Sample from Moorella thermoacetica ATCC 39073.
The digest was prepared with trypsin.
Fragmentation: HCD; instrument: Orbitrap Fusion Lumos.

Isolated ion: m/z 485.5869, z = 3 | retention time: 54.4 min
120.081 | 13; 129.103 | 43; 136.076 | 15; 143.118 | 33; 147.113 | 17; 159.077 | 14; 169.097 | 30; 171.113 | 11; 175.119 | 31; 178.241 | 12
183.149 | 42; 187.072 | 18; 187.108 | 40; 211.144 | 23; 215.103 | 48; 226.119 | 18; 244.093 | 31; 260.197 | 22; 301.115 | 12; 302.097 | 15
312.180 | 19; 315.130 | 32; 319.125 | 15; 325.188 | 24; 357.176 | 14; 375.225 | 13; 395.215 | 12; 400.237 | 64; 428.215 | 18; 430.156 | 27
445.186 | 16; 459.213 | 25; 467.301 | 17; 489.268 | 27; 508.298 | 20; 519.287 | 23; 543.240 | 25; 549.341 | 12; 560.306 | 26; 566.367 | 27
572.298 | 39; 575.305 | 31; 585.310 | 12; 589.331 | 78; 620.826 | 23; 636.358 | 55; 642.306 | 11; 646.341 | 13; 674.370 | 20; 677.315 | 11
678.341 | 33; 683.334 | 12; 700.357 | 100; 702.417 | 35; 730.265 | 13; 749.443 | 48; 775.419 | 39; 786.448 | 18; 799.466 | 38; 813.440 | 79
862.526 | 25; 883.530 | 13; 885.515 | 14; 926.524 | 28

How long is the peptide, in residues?
A total of 12 residues.

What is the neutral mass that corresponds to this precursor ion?
1453.739 Da. Working: subtract the proton mass 1.00728 from the m/z, then multiply by 3.

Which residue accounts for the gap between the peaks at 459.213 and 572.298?
The distance between the peaks is 113.085, which fits the residue mass of leucine or isoleucine (L/I), 113.084.

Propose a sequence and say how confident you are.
{"VDADQLIQLM(ox)HR": "very strong, 99%"}

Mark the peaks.
175.12 y1, 187.11 a2, 215.10 b2, 302.10 internal DAD, 312.18 y2, 315.13 internal ADQ, 357.18 internal DQL, 395.22 y3-CH4SO, 428.22 internal ADQL, 430.16 internal DADQ, 459.21 y3, 508.30 y4-CH4SO, 519.29 y8-NH3²⁺, 572.30 y4, 585.31 y9²⁺, 620.83 y10²⁺, 636.36 y5-CH4SO, 642.31 b6, 646.34 y11-CH4SO²⁺, 678.34 y11²⁺, 683.33 y5-NH3, 700.36 y5, 749.44 y6-CH4SO, 813.44 y6, 862.53 y7-CH4SO, 926.52 y7
Likely co-fragmented peptide: KLPQVLTVAEVEK (3+, m/z 485.29): 147.11 y1, 375.23 y3, 467.30 b4, 566.37 b5, 575.31 y5, 674.37 y6, 775.42 y7